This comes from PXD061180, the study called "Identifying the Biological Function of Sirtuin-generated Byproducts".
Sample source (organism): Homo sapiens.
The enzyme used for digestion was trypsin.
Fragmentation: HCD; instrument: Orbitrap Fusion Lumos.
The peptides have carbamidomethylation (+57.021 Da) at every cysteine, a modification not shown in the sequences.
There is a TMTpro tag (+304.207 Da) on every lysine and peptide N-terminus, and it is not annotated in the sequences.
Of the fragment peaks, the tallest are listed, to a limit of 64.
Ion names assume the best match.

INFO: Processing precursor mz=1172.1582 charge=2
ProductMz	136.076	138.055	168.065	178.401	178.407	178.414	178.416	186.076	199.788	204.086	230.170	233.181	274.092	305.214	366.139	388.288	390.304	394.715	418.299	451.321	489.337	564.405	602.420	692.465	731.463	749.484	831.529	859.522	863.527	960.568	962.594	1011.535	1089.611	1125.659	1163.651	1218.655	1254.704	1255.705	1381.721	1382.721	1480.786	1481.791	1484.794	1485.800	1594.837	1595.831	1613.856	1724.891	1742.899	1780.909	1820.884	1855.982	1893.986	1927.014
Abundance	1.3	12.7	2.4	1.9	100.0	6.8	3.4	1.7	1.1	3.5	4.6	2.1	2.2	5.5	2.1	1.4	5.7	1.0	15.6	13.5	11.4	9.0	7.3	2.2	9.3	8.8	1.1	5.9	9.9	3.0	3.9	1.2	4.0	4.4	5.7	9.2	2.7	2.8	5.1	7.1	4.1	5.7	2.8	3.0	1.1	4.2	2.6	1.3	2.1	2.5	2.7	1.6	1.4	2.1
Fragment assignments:
y(1)+ +K 451.321
y(2)+ +L 564.405
y(3)+ +Q 692.465
y(4)+ +G 749.484
y(5)+ +N 863.527
y(6)+ +V 962.594
y(7)+ +Y 1125.659
y(8)+ +E 1254.704
y(10)+ +TE 1484.794
b(1)+ +I 418.299
b(2)+ +A 489.337
b(3)+ +L 602.420
b(4)+ +E 731.463
b(5)+ +Q 859.522
b(6)+ +T 960.568
b(7)+ +E 1089.611
b(8)+ +E 1218.655
b(9)+ +Y 1381.721
b(10)+ +V 1480.786
b(11)+ +N 1594.837
y(11)-NH3+ 1595.831
a(1)+ 390.304
a(5)+ 831.529
parent-NH3++ 1163.651
Y immonium 136.076
tag ion 305.214
y(8)+ isotope 1255.705
b(9)+ isotope 1382.721
b(10)+ isotope 1481.791
y(10)+ isotope 1485.800
Peptide: IALEQTEEYVNGQLK
Chance of being right: 0.99
Modifications: only the fixed ones
Chemical formula: C92[13C]14H173N21[15N]4O33
Theoretical neutral mass: 2342.2979 Da
Error: +1.7 ppm
Bonds covered: 14 of 14
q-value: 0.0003
Taxon: Homo sapiens
Neutral mass: 2342.302 Da